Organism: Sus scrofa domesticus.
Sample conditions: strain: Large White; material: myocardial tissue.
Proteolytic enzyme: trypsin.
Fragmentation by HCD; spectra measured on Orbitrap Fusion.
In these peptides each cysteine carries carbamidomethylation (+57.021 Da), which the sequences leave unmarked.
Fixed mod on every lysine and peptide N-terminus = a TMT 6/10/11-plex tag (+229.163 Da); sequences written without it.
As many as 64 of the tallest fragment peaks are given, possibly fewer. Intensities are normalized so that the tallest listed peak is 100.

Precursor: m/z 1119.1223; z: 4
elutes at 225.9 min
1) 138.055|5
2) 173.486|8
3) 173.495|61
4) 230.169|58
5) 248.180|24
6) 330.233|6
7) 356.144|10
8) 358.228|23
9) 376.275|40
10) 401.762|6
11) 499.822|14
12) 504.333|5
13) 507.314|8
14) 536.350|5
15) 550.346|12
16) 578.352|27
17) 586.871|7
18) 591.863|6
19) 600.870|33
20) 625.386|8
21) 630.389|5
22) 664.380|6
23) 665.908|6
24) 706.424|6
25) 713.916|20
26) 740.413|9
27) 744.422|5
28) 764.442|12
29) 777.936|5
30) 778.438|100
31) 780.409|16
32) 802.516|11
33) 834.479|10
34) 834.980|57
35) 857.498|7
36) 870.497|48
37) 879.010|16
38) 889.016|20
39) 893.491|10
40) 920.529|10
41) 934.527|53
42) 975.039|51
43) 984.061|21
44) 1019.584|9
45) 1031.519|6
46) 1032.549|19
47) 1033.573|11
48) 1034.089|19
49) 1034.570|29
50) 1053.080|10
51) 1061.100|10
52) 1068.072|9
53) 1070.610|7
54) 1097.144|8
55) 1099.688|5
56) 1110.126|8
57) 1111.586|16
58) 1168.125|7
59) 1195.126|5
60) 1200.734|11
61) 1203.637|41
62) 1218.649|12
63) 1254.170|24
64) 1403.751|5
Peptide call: QSKPVTTPEEIAQVATISAN(+0.98)GDKEIGNIISDAMK - 0.98
Molecular formula: C183[13C]16H334N44[15N]4O64S
Monoisotopic mass: 4472.4495 Da
Error: +2.4 ppm
Backbone bonds with an ion: 23 of 33
Precursor neutral mass: 4472.460 Da
Assignments:
230.169,cleaved tag
330.233,a1
356.144,int PEE
358.228,b1
376.275,y1
401.762,b3^2
499.822,b5^2
507.314,y2
550.346,b6^2
578.352,y3
591.863,b7-18^2
600.870,b7^2
713.916,b9^2
778.438,b10^2
780.409,y5
802.516,b3
834.980,b11^2
870.497,b12^2
889.016,y12^2
893.491,y6
934.527,b13^2
975.039,y14^2
984.061,b14^2
1019.584,b15^2
1032.549,y15^2
1061.100,b16-18^2
1068.072,y16^2
1099.688,b6
1111.586,y17^2
1168.125,y18^2
1200.734,b7
1218.649,y19^2
1254.170,y20^2